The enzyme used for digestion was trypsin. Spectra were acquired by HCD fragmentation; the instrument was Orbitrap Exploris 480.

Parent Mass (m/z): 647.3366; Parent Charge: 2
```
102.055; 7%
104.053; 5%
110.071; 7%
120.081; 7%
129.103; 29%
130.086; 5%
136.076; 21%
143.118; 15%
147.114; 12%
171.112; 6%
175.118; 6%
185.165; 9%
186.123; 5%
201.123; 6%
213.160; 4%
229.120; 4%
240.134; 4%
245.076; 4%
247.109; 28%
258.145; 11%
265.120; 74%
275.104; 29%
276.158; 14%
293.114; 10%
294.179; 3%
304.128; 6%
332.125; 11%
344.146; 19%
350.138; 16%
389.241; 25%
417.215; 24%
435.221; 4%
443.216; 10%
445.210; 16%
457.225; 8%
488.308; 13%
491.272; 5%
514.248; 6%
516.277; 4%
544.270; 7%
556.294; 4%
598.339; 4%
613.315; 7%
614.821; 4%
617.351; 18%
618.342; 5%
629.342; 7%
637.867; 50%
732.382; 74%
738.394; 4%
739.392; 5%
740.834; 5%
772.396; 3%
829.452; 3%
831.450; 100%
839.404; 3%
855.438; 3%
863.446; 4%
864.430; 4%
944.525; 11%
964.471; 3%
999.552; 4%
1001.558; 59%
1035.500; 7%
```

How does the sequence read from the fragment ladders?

Precursor m/z = 647.3366, charge = 2+, neutral mass = 1292.659 Da.

y ladder as read from the C-terminus, with water plus a proton (19.018) as the base:
y1 147.114: +128.096 = K
y2 276.158: +129.044 = E
y3 389.241: +113.083 = L/I
y4 488.308: +99.067 = V
y5 617.351: +129.043 = E
y6 732.382: +115.031 = D
y7 831.450: +99.068 = V
y8 944.525: +113.075 = L/I
y9 1001.558: +57.033 = G
Going from the last y ion to the whole peptide (MH+): 292.11 = maybe E + Y; order not shown

From the N-terminus, the b series, with one proton (1.007) as its origin:
b2 293.114: +292.107 = maybe E + Y; order not shown
b3 350.138: +57.024 = G

Result: [gap 292.107]GLVDEVLEK, incomplete where a mass is shown. Each L may be isoleucine.

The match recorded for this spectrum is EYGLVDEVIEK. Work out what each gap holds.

EY accounts for the 292.107 gap (calc. 292.106).
Whole peptide: calculated 1292.650 Da, measured 1292.659.

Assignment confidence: 0.99
Annotated peaks:
a1	102.055
y1-H2O	129.103
y1-NH3	130.086
Y immonium	136.076
internal-GL-CO	143.118
y1	147.114
internal-GL	171.112
internal-LV-CO	185.165
internal-EV-CO	201.123
internal-LV	213.160
internal-EV	229.120
internal-DE	245.076
y2-H2O	258.145
a2	265.120
b2-H2O	275.104
y2	276.158
b2	293.114
b3-H2O	332.125
internal-VDE	344.146
b3	350.138
y3	389.241
internal-VDEV	443.216
b4-H2O	445.210
y4	488.308
b5-H2O	544.270
y5	617.351
y6	732.382
y7	831.450
y8	944.525
y9	1001.558